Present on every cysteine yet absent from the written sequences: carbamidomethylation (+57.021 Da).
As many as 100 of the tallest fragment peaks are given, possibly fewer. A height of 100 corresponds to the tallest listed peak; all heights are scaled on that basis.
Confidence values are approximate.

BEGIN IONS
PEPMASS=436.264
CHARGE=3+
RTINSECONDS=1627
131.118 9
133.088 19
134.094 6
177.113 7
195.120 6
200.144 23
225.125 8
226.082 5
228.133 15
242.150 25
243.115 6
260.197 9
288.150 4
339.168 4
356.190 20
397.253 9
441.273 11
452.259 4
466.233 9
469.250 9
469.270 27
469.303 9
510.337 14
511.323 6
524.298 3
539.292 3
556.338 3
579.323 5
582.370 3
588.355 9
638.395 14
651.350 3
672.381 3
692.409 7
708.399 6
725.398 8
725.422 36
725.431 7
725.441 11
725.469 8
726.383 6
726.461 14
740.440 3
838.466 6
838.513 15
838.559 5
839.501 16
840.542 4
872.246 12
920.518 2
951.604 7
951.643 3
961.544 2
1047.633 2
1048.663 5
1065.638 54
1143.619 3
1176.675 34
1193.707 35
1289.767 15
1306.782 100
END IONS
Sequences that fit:
- IQNIISQLHIK (very high, 99%)
PTMs: none
Elemental formula: C59H103N17O16
Calculated mass: 1305.7769 Da
Matched intensity: 57%
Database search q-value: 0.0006
From protein: t-SNARE coiled-coil homology domain-containing protein (T265_00165, A0A075AK11)
Taxon: Opisthorchis viverrini
Explained peaks: 225.125 is b2-NH3, 228.133 is int(NI), 242.150 is b2, 260.197 is y2, 339.168 is b3-NH3, 356.190 is b3, 397.253 is y3, 469.270 is b4, 510.337 is y4, 524.298 is b9^2, 582.370 is b5, 588.355 is y10-H2O^2, 638.395 is y5, 708.399 is y6-NH3, 725.431 is y6, 838.513 is y7, 951.604 is y8, 1047.633 is y9-H2O, 1065.638 is y9, 1176.675 is y10-NH3, 1193.707 is y10, 1306.782 is p

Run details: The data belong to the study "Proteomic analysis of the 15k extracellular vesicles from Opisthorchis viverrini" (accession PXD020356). The material is from Opisthorchis viverrini. Sample conditions: material: extracellular vesicles pelleting at 15,000 g (microvesicles); extract: EV cargo (luminal) proteins. The protein sample was treated with trypsin for digestion. Spectra were acquired on TripleTOF 6600.